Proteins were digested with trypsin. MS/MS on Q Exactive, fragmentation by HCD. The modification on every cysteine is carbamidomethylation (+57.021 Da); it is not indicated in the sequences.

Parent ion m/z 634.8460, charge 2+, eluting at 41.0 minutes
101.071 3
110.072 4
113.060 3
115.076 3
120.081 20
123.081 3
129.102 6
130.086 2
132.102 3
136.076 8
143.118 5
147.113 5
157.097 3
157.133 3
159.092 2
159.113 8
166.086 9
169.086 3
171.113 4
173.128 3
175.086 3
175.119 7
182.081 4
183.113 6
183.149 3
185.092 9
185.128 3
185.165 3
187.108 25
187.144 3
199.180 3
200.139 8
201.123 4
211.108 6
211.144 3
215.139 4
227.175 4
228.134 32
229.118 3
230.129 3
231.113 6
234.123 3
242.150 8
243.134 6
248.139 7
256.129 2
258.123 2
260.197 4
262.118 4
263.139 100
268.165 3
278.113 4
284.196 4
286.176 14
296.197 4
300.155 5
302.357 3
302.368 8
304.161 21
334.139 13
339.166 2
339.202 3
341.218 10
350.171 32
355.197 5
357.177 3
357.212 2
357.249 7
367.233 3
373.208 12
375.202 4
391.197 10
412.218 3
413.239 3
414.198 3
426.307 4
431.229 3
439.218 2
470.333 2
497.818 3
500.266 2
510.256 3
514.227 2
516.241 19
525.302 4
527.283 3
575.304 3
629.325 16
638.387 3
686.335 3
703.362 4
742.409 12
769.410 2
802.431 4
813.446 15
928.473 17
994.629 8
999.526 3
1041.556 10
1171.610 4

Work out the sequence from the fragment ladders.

With a charge of 2+, the precursor at m/z 634.8460 amounts to 1267.677 Da as a neutral molecule.

y ions in order from the C-terminus, measured from water plus a proton (19.018):
y1 175.119: +156.101 = R
y2 304.161: +129.042 = E
y4 516.241: +212.080 = a gap, perhaps D + P
y5 629.325: +113.084 = L/I
y6 742.409: +113.084 = L/I
y7 813.446: +71.037 = A
y8 928.473: +115.027 = D
y9 1041.556: +113.083 = L/I
The last y ion falls 227.13 short of MH+, which corresponds to a gap, perhaps A + R, or L/I + N, or Q + V

Reading from the N-terminal end, the b series starts at a proton (1.007):
b2 228.134: +227.127 = a gap, perhaps A + R, or L/I + N, or Q + V
b3 341.218: +113.084 = L/I
b? 527.283: +186.065 = a gap, perhaps W, or A + D, or E + G

These steps get as far as {227.127}LDALL{212.080}ER, leaving the gaps open. Each L may be isoleucine.

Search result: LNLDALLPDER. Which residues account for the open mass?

227.127 = LN (calculated 227.127)
212.080 = PD (calculated 212.080)
Total: 1267.677 Da calculated, 1267.677 Da from the precursor.

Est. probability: 99%
Annotated peaks: 175.119 y1 | 304.161 y2 | 516.241 y4 | 629.325 y5 | 742.409 y6 | 813.446 y7 | 928.473 y8 | 1041.556 y9 | 228.134 b2 | 341.218 b3 | 527.283 b5 | 211.108 b2-NH3 | 439.218 b4-NH3 | 510.256 b5-NH3 | 200.139 a2 | 300.155 internal LDA | 413.239 internal LDAL | 414.198 internal NLDA